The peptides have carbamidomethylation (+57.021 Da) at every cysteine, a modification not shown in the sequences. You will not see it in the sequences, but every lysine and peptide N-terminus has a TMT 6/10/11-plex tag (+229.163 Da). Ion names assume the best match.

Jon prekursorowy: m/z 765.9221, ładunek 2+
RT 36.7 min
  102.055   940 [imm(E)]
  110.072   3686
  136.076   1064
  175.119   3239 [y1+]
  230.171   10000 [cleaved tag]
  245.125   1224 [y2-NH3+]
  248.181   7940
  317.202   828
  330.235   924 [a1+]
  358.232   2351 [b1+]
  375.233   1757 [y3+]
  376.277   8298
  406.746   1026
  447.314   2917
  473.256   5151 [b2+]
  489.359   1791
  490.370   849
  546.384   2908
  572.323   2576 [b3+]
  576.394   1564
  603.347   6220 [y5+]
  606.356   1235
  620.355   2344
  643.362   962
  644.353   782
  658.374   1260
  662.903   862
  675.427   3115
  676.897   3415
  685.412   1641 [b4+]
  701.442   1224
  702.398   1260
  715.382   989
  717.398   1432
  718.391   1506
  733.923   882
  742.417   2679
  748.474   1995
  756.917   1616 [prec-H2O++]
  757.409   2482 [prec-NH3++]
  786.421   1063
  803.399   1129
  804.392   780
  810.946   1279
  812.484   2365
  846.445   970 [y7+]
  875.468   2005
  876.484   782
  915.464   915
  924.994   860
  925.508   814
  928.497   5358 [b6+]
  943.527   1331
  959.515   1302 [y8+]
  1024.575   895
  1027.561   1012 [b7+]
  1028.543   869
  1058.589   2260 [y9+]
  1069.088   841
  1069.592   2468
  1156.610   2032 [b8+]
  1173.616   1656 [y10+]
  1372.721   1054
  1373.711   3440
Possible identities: {"QDVIQDVEISR": 0.99}
Modifications: only the fixed ones
Elemental formula: C62[13C]4H112N17[15N]O23
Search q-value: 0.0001
Protein: MAP kinase-activating death domain protein (Madd, O08873)
Taxon: Rattus norvegicus
Precursor neutral mass: 1529.830 Da

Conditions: Derived from Rattus norvegicus. The study asks how gonadotropin-releasing hormone (GnRH) stimulation changes protein abundance and protein phosphorylation in the rat adenohypophysis, in relation to FSH synthesis and secretion. Male rats received a GnRH analog (gonadorelin) or served as negative controls, three pooled replicates per group. Samples were TMT-labelled, combined, fractionated by high-pH HPLC and analysed for the proteome and an IMAC-enriched phosphoproteome. Recorded for this sample: material: adenohypophysis; multiplexed conditions: negative control and GnRH (gonadorelin) treated. enzyme=trypsin. Mass spectrometer Q Exactive HF, fragmentation HCD.